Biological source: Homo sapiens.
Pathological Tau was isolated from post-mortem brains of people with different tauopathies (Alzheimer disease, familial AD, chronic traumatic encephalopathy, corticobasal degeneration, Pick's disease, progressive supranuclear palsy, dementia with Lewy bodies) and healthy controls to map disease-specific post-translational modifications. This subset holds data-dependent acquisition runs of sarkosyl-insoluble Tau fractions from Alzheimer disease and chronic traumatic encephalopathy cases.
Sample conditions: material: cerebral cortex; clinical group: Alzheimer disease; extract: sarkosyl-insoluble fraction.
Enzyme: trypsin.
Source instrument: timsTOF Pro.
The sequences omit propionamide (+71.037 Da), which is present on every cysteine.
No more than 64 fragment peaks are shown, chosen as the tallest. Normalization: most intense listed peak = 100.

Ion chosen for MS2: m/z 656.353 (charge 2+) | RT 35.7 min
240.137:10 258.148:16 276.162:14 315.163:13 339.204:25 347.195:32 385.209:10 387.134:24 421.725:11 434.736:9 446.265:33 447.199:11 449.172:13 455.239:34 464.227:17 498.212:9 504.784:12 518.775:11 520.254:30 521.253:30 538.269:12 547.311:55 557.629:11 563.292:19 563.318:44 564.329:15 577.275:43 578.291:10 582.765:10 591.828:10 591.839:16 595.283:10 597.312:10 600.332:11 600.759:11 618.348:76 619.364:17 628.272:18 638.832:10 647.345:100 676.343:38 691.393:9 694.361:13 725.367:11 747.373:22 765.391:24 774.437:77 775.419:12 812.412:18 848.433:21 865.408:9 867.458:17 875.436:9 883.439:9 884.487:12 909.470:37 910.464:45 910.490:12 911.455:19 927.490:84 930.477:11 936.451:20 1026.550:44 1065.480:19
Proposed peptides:
* EGVVH[Oxidation]GVATVAEK [highly likely, 90%]
Modifications: oxidation on H5; Chemical formula: C56H94N16O20; Matched intensity: 65%; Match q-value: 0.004; Taxon: Homo sapiens; Residues the ladder does not order: E12-K13
Explained peaks:
* 347.20 = y3
* 446.27 = y4
* 547.31 = y5
* 618.35 = y6
* 774.44 = y8
* 927.49 = y9
* 1026.55 = y10
* 563.32 = y11 2+
* 591.83 = y12 2+
* 385.21 = b4
* 538.27 = b5
* 595.28 = b6
* 694.36 = b7
* 765.39 = b8
* 518.78 = b11 2+
* 600.33 = y6-H2O
* 909.47 = y9-H2O
* 910.46 = y9-NH3
* 455.24 = y9-H2O 2+
* 504.78 = y10-H2O 2+
* 520.25 = b5-H2O
* 577.28 = b6-H2O
* 676.34 = b7-H2O
* 747.37 = b8-H2O
* 848.43 = b9-H2O
* 258.15 = a3
* 647.35 = parent-H2O 2+